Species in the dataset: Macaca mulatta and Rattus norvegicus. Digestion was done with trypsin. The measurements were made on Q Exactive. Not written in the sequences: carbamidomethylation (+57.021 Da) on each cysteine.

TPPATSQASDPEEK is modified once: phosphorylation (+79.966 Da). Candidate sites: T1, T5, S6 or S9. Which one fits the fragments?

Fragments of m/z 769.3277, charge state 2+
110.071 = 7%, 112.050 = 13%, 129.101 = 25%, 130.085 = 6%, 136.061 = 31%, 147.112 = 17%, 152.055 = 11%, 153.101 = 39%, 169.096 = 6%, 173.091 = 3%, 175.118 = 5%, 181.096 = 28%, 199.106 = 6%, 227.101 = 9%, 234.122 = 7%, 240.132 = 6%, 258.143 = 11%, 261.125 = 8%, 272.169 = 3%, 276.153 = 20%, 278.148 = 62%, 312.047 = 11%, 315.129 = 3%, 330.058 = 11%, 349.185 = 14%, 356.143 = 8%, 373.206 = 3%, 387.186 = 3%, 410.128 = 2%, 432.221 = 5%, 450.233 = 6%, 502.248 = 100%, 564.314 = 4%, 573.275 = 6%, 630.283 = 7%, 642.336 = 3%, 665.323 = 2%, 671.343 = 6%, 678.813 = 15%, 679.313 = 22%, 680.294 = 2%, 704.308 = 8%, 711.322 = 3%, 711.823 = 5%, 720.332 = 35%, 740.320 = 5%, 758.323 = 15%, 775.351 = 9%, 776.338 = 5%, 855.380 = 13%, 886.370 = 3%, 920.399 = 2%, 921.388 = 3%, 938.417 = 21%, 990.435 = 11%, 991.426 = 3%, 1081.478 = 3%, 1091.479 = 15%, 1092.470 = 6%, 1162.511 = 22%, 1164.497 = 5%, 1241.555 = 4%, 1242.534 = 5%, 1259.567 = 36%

Take y13++ at 678.813, y11 at 1162.511 and y12 at 1259.567: this evidence fits T1 and not T5. Modification at T1 explains y13++ at 678.813, y11 at 1162.511 and y12 at 1259.567; modification at S6 does not. Checked against y13++ at 678.813, y11 at 1162.511 and y12 at 1259.567: T1 fits, no fit for S9. The site is T1, and the peptide is written T[Phospho]PPATSQASDPEEK.

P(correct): 99%
Fragment ions: y1 at 147.112, y2 at 276.153, y4 at 502.248, y6 at 704.308, y7 at 775.351, y9 at 990.435, y10 at 1091.479, y11 at 1162.511, y12 at 1259.567, y12++ at 630.283, y13++ at 678.813, y1-H2O at 129.101, y1-NH3 at 130.085, y2-H2O at 258.143, y3-H2O at 387.186, y7-NH3 at 758.323, y8-NH3 at 886.370, y12-H2O at 1241.555, y12-NH3 at 1242.534, b2-H3PO4 at 181.096, b3-H3PO4 at 278.148, b4-H3PO4 at 349.185, b5-H3PO4 at 450.233, b7-H3PO4 at 665.323, b10-H3PO4 at 938.417, b12-H3PO4 at 1164.497, p-H3PO4++ at 720.332, int. PA at 169.096, int. AT at 173.091, int. PE-CO at 199.106, int. PE at 227.101, int. PEE at 356.143, y13++ isotope at 679.313